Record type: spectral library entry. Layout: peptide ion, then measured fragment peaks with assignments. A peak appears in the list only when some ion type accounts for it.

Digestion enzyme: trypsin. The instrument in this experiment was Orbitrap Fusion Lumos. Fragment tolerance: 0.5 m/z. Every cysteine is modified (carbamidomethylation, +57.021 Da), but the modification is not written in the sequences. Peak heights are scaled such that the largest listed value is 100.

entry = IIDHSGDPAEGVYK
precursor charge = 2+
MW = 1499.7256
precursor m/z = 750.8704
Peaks
110.1	32 <immonium H>;
129.0	20 <y1-H2O+>;
136.1	41 <immonium Y>;
147.1	38 <y1+>;
199.2	25 <a2+>;
310.3	65 <y2+>;
342.2	15 <b3+>;
451.2	27 <a4+>;
479.2	22 <b4+>;
538.3	11 <a5+>;
546.8	19 <b11++>;
566.4	12 <b5+>;
595.3	10 <y5+>;
637.8	28 <y12++>;
720.3	22 <b7-H2O+>;
738.3	57 <b7+>;
763.3	100 <y7+>
Confidence: 99%

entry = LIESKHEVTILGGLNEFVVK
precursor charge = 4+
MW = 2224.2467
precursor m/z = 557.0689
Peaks
120.1	24 <immonium F>;
147.1	36 <y1+>;
199.2	100 <a2+>;
227.0	56 <b2+>;
246.2	44 <y2+>;
286.1	12 <b5++>;
345.2	18 <y3+>;
356.1	14 <b3+>;
492.3	40 <y4+>;
519.4	20 <b9++>;
567.0	29 <b10-H2O++>;
576.1	42 <b10++>;
621.5	40 <y5+>;
622.5	15 <y5+ 13C>;
689.6	13 <b13++>;
735.3	64 <y6+>;
736.3	30 <y6+ 13C>;
737.1	12 <b14-H2O++>
Confidence: 99%

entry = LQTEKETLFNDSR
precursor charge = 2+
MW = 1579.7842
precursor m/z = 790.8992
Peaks
175.0	13 <y1+>;
225.2	9 <b2-NH3+>;
242.1	41 <b2+>;
262.1	100 <y2+>;
325.1	14 <b3-H2O+>;
359.2	8 <y3-H2O+>;
454.2	11 <b4-H2O+>;
472.2	6 <b4+>;
555.3	12 <y9++>;
638.3	33 <y5+>;
639.2	9 <y5+ 13C>;
661.5	11 <y11-H2O++>;
751.2	18 <y6+>;
852.3	32 <y7+>;
981.3	12 <y8+>
Confidence: 99%